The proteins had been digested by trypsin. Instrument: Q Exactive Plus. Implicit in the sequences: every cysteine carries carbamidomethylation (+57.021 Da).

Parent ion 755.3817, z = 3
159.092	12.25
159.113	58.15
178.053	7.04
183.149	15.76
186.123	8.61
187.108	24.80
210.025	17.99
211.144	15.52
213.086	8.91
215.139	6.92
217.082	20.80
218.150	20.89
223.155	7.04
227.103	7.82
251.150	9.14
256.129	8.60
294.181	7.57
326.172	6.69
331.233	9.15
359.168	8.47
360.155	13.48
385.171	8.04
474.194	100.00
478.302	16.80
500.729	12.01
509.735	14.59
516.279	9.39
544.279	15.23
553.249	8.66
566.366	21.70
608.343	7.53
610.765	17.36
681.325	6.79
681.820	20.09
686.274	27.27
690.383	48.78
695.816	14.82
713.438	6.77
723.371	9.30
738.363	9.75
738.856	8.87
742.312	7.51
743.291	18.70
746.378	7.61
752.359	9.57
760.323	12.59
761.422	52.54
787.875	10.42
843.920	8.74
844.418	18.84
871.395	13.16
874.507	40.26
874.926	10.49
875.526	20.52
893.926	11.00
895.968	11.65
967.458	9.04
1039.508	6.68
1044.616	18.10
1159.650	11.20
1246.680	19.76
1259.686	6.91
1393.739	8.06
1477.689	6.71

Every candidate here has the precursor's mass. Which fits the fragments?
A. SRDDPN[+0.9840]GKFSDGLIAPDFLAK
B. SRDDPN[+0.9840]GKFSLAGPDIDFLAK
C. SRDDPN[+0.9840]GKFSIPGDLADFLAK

The answer is A.

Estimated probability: 0.98
Ion assignments: int. GK 186.123, int. DP 213.086, y2+ 218.150, y3+ 331.233, b3+ 359.168, int. PDF 360.155, b4+ 474.194, y4+ 478.302, b9-H2O++ 500.729, b9++ 509.735, int. PDFLA 544.279, b10++ 553.249, b11++ 610.765, b6+ 686.274, y6+ 690.383, b13++ 695.816, b7+ 743.291, b14++ 752.359, y7+ 761.422, b15++ 787.875, b8+ 871.395, y8+ 874.507, b17++ 893.926, y17++ 895.968, b18++ 967.458, y10+ 1044.616, y11+ 1159.650, y12+ 1246.680, y13+ 1393.739